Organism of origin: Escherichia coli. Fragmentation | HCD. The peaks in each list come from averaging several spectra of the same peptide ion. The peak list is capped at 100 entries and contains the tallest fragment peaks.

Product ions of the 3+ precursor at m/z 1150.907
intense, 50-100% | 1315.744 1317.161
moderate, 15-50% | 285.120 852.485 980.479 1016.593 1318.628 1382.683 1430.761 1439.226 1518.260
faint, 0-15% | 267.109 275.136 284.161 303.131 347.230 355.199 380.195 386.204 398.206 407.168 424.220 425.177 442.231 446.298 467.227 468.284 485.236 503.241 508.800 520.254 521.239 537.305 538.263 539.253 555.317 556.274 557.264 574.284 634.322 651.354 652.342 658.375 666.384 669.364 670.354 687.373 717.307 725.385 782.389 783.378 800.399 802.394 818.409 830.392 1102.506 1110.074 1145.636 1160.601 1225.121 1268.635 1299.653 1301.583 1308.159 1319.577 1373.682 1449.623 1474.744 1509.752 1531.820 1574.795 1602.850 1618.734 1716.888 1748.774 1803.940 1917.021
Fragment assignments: 347.230 y(3)+, 446.298 y(4)+, 666.384 y(6)+, 1016.593 y(9)+, 508.800 y(9)++, 1145.636 y(10)+, 1315.744 y(12)+, 658.375 y(12)++, 1430.761 y(13)+, 1531.820 y(14)+, 1602.850 y(15)+, 1716.888 y(16)+, 1803.940 y(17)+, 1917.021 y(18)+, 1110.074 y(21)++, 1160.601 y(22)++, 1225.121 y(23)++, 1268.635 y(24)++, 1317.161 y(25)++, 1382.683 y(26)++, 1439.226 y(27)++, 1474.744 y(28)++, 1518.260 y(29)++, 1574.795 y(30)++, 303.131 b(3)+, 574.284 b(6)+, 687.373 b(7)+, 818.409 b(8)+, 1308.159 y(25)-H2O++, 1373.682 y(26)-H2O++, 1509.752 y(29)-NH3++, 285.120 b(3)-H2O+, 398.206 b(4)-H2O+, 485.236 b(5)-H2O+, 556.274 b(6)-H2O+, 557.264 b(6)-NH3+, 669.364 b(7)-H2O+, 800.399 b(8)-H2O+, 275.136 a(3)+, 386.204 internal ISNA
Proposed peptide: NSTLSALMPSETSSQISNATN(+0.98)GIEPPRGYVSIK, 99%
Modified residues: deamidation on N21; Elemental formula: C146H240N40O54S; Explained intensity: 67%; Source protein: Ribonucleoside-diphosphate reductase 1 subunit alpha (nrdA, P00452); Position in protein: 613-645; Order taken from the database: N1-T3, S13-Q15, G22-I23, P25-R27, G28-Y29, S31-K33